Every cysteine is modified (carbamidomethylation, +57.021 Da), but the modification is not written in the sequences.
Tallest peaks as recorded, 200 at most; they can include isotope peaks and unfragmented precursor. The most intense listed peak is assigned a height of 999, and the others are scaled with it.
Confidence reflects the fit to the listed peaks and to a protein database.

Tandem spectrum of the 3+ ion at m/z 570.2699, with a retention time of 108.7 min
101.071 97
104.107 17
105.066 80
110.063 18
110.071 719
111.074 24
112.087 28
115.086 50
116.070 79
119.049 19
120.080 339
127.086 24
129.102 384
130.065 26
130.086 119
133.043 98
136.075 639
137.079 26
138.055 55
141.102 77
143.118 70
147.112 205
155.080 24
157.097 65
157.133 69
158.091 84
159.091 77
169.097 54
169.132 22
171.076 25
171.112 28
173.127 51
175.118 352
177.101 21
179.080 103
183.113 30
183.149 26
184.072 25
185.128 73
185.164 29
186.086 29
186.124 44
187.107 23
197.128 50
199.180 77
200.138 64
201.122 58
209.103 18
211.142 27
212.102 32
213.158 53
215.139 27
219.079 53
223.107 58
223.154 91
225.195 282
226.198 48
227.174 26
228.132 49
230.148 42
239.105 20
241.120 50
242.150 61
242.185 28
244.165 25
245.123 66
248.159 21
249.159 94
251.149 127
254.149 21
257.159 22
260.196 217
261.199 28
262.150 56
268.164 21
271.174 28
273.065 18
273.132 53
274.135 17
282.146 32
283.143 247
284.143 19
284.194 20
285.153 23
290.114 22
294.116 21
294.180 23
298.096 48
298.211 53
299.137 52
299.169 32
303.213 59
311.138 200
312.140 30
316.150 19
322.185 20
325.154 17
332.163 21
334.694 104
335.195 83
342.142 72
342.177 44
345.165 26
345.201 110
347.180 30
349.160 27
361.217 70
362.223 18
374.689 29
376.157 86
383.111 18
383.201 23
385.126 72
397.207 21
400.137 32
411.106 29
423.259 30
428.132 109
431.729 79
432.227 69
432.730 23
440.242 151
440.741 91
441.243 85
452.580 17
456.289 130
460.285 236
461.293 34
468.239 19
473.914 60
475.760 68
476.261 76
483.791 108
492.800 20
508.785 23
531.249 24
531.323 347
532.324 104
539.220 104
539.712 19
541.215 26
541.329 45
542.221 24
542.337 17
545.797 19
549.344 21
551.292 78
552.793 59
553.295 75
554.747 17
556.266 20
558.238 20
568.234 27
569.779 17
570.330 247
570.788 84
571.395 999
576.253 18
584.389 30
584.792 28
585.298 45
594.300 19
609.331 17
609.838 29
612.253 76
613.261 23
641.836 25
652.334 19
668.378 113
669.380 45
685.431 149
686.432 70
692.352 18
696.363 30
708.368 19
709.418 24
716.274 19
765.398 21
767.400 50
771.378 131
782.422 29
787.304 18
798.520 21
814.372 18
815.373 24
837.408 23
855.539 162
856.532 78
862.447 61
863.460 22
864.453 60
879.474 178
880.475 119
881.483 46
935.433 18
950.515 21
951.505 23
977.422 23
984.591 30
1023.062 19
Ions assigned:
ion	m/z
y1	175.118
y2	262.150
y3	361.217
y4	460.285
y5	531.323
y6	668.378
y6^2	334.694
y7	782.422
y8	879.474
y8^2	440.242
y9	950.515
y9^2	475.760
y11^2	584.792
b3	428.132
b4	541.215
b5	612.253
y1-NH3	158.091
y2-NH3	245.123
y5-H2O^2	257.159
y7-NH3	765.398
y7-NH3^2	383.201
y8-NH3	862.447
y8-NH3^2	431.729
y11-CH4SO^2	552.793
b2-H2O	273.065
b9-CH4SO	977.422
a3	400.137
int(AM(+15.99)A)	290.114
int(HLA)	322.185
int(LAM(+15.99))	332.163
int(PNH)	349.160
imm(H)	110.071
imm(R-NH3)	112.087
imm(C(cam))	133.043
imm(H) iso1	111.074
y6^2 iso1	335.195
y3 iso1	362.223
y8-NH3^2 iso1	432.227
y8-NH3^2 iso2	432.730
y8^2 iso1	440.741
y8^2 iso2	441.243
y4 iso1	461.293
y9^2 iso1	476.261
y5 iso1	532.324
y11-CH4SO^2 iso1	553.295
b5 iso1	613.261
y6 iso1	669.380
y8 iso1	880.475
y8 iso2	881.483
Rank 1: (+43.01)-SCHLAM(+15.99)APNHAVVSR [fairly confident]
Modifications: carbamylation on the N-terminus and oxidation on M6
Calculated mass: 1707.7933 Da
Precursor error: -3.2 ppm
Backbone bonds with an ion: 12 of 14
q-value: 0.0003
Source protein: Lactotransferrin (LTF, P02788)
Precursor neutral mass: 1707.788 Da
Residues whose order the peaks leave open: S1-H3

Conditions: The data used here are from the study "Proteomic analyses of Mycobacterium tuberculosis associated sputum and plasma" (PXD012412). Species listed for the study: Mycobacterium tuberculosis and Homo sapiens. Recorded for this sample: extract: FASP tryptic digest. Digestion was done with trypsin. Mass spectrometer Q Exactive, fragmentation HCD.